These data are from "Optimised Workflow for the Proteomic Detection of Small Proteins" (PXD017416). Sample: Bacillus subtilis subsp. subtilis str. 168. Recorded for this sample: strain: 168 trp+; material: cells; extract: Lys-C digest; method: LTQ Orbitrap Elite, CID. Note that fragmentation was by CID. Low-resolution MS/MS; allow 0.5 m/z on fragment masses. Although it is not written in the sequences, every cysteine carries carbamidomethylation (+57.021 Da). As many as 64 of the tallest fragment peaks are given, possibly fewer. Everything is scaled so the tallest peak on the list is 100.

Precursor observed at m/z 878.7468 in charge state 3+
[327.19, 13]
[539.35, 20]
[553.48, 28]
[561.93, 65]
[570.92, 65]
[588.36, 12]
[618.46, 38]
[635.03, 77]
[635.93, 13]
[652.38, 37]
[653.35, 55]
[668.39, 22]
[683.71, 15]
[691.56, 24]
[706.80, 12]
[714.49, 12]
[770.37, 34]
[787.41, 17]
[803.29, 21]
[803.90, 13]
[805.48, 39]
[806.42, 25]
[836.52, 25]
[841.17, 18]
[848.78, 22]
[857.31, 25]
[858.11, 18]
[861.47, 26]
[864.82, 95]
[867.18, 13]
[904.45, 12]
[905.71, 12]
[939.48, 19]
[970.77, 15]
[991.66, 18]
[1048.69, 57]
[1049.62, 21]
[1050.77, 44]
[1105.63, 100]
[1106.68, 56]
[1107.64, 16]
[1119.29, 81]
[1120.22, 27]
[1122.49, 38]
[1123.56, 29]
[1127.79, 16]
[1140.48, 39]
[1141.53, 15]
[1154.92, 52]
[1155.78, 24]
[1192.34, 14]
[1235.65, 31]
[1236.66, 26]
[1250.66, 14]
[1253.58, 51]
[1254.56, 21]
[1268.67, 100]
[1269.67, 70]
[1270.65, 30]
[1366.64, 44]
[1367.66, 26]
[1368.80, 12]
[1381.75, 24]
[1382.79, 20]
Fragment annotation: 327.19 b3+, 539.35 y5+, 553.48 y11++, 570.92 b10++, 635.03 y12++, 668.39 y6+, 683.71 b12++, 691.56 y13++, 770.37 y21+++, 787.41 y7-H2O+, 803.29 y22+++, 805.48 y7+, 841.17 y23+++, 848.78 y16++, 904.45 y8+, 939.48 b8+, 970.77 y18++, 991.66 y9+, 1048.69 y10+ or b19++, 1050.77 y19++, 1105.63 y11+, 1106.68 y11+ isotope, 1119.29 y20++, 1122.49 b10-H2O+, 1127.79 b21++, 1140.48 b10+, 1141.53 b10+ isotope, 1154.92 y21++, 1192.34 b22-H2O++, 1235.65 b11-H2O+ or b23-H2O++, 1253.58 b11+, 1254.56 b11+ isotope, 1268.67 y12+, 1269.67 y12+ isotope, 1366.64 b12+, 1367.66 b12+ isotope, 1381.75 y13+, 1382.79 y13+ isotope
Peptide: (+43.01)-AIVAHCEDNSLIYGGSVHEGTFSK
Assignment confidence: 60%